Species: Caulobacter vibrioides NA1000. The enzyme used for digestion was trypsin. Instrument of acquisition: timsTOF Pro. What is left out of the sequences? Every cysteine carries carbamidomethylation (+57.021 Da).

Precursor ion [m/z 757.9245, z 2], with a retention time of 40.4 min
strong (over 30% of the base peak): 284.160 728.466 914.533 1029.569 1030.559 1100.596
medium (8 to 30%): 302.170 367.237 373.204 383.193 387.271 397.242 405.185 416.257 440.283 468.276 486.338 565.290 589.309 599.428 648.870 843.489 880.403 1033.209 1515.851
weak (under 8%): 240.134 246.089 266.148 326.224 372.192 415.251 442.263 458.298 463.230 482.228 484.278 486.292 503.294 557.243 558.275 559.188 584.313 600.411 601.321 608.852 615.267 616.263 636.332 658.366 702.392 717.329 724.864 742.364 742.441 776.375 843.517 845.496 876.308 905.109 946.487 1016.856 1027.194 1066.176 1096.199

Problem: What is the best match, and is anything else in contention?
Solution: LSTIADADEIVVLR
Chance of being right: 0.99

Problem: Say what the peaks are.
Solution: b3-H2O = 284.160; b3 = 302.170; y3 = 387.271; b4-H2O = 397.242; b4 = 415.251; a5 = 458.298; b5-H2O = 468.276; b5 = 486.292; y4 = 486.338; y5 = 599.428; b6 = 601.321; y12-H2O^2+ = 648.870; y6 = 728.466; y7 = 843.489; y8 = 914.533; y9 = 1029.569; y10 = 1100.596

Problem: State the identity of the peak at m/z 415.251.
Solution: It is b4 at m/z 415.251: the first 4 residues (LSTI), charge 1+.

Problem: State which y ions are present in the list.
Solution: y3, y4, y5, y6, y7, y8, y9 and y10.

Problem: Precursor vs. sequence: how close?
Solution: The mass error is -0.5 ppm, as the calculated m/z is 757.9249.

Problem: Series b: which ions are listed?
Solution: b3, b4, b5 and b6.